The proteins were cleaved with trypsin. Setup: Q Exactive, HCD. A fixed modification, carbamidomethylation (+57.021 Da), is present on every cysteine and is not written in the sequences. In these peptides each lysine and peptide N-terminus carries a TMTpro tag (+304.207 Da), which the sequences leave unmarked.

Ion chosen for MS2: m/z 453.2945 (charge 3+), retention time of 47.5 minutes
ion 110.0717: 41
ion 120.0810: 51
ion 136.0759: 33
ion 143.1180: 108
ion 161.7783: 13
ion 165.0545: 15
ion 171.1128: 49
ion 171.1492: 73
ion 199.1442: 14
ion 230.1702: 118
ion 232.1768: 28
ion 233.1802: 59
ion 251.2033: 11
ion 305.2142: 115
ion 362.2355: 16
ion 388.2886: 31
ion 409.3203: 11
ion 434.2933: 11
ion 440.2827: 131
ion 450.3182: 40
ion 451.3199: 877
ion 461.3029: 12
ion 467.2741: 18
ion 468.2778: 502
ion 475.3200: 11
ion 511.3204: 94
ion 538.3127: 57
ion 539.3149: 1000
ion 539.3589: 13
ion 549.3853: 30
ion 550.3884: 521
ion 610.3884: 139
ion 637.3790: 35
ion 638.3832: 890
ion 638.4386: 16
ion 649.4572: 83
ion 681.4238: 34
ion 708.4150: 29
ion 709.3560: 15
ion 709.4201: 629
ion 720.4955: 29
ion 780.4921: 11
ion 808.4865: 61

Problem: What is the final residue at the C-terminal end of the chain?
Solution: K, that is, lysine.

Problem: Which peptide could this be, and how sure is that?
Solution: YAVAVVK (prob. 0.99)

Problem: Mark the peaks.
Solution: immonium Y at 136.0759 | internal AV-28 at 143.1180 | internal AV at 171.1128 | internal VV-28 at 171.1492 | internal VV at 199.1442 | tag ion at 305.2142 | y1-17 at 434.2933 | a1 at 440.2827 | y1 at 451.3199 | b1 at 468.2778 | a2 at 511.3204 | b2 at 539.3149 | y2 at 550.3884 | a3 at 610.3884 | b3 at 638.3832 | y3 at 649.4572 | a4 at 681.4238 | b4 at 709.4201 | y4 at 720.4955 | a5 at 780.4921 | b5 at 808.4865